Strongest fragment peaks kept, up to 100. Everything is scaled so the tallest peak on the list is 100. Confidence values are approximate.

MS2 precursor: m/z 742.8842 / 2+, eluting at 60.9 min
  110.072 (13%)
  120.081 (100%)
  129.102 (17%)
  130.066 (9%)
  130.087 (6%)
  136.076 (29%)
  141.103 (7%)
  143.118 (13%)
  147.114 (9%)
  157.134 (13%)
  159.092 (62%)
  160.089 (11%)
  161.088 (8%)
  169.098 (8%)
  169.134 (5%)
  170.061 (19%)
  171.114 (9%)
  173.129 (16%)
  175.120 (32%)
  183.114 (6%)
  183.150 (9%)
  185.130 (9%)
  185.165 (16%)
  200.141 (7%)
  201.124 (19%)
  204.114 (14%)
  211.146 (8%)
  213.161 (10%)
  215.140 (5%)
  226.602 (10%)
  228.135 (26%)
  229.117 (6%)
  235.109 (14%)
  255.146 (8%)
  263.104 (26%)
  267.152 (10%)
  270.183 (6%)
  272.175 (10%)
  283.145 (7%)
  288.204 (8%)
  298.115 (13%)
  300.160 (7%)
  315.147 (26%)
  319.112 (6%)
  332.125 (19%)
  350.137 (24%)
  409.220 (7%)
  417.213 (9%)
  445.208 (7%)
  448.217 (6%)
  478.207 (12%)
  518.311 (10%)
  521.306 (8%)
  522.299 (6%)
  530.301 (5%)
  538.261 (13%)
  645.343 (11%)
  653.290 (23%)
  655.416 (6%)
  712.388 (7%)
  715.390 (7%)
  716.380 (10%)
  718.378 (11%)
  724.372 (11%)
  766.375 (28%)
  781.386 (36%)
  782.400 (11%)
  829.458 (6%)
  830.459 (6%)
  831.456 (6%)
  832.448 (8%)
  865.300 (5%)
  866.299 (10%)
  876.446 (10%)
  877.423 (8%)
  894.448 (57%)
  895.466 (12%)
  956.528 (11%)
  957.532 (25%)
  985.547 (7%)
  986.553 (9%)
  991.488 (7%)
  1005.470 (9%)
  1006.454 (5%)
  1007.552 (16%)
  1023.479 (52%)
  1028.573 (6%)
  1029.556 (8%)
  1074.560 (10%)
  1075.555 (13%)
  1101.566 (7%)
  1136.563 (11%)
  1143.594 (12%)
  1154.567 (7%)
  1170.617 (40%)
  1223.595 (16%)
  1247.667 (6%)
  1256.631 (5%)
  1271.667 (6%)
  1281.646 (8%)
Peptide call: WQYLIGYLGSER
Reliability: 99%
Modifications: none
Precursor error: +5.3 ppm
Explained intensity: 21%
Cleavages seen: 6 of 11
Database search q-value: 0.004
Measured neutral mass: 1483.754 Da
Order not fixed by the main ion series: W1-Q2, Y7-L8, G9-E11
Explained peaks: 159.092 (W immonium); 1170.617 (y(10)); 781.386 (y(7)); 175.120 (y(1)); 136.076 (Y immonium); 315.147 (b(2)); 1007.552 (y(9)); 298.115 (b(2)-NH3); 478.207 (b(3)); 724.372 (y(6)); 1281.646 (y(11)-NH3); 448.217 (y(4))
Probably mixed in: FDSLEQLDEFSR, 2+, precursor 743.34. Ions: 263.104 (b(2)); 350.137 (b(3)); 409.220 (y(3)); 538.261 (y(4)); 653.290 (y(5)); 766.375 (y(6)); 1023.479 (y(8)); 1136.563 (y(9)); 1223.595 (y(10))

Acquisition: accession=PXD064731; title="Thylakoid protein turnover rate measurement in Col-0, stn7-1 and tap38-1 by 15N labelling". Species of origin: Arabidopsis thaliana. Sample conditions: strain: Col-0; genotype: wild type; treatment: 15N metabolic labelling. The digesting enzyme was trypsin. Instrument used: Orbitrap Exploris 240. Fragmentation used: HCD.